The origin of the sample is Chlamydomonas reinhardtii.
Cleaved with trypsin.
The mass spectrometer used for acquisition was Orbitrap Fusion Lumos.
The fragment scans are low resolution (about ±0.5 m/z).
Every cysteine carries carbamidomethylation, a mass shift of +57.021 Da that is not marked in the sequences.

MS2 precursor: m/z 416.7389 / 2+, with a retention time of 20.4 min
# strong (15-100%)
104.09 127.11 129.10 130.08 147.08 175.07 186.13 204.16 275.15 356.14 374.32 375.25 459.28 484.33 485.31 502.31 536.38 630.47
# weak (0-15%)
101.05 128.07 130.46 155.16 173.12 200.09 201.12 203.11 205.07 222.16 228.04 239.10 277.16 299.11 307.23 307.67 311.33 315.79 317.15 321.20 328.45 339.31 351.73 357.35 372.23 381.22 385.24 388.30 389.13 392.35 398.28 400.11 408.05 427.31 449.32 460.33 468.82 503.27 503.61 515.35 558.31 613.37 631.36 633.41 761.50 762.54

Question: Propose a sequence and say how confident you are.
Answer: AMKQVAGK (prob. 99%)

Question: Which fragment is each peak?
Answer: y1-18 (129.10); y6 (630.47); y5-17 (485.31); a2 (175.07); y3 (275.15); y4 (374.32); y2 (204.16); y5 (502.31); y1 (147.08); imm M (104.09); b4 (459.28); y2-18 or b2-17 (186.13); y6+i (631.36); y7 (761.50); y5+i (503.27); y7^2 (381.22); b2 (203.11); b5 (558.31); b4+i (460.33); y6-17 (613.37)

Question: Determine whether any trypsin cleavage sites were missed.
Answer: It contains 1, located after K3.